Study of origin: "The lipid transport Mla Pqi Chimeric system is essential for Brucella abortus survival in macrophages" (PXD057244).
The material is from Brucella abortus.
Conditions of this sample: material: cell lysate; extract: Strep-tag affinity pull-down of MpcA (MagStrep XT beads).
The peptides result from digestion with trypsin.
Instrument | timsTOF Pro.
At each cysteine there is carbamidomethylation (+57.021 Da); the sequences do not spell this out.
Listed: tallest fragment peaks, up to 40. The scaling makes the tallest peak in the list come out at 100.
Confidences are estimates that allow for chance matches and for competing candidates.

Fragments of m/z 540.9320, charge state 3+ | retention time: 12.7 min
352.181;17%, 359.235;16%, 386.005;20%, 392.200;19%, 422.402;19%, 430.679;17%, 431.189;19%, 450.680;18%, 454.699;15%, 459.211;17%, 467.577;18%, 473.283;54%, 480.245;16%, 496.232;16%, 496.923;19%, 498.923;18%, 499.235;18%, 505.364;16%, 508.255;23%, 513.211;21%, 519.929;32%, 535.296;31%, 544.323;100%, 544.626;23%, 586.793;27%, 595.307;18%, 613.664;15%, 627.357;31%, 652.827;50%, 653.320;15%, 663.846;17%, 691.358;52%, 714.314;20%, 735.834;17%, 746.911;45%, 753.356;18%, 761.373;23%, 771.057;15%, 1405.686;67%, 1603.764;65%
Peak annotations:
y5 544.32
y12 1405.69
y4 473.28
y6 691.36
y11^2 652.83
y6-CH4SO 627.36
y10-NH3^2 586.79
y10^2 595.31
y3 359.24
Sequence: TNTDKQNQM[+15.9949]ANAIR
Confidence: 0.99
Could also be: none in contention
Chemical formula: C63H109N23O25S
Theoretical neutral mass: 1619.7686 Da
Bonds covered: 7 of 13
Order taken from the database: T1-N2, K5-Q8, A12-R14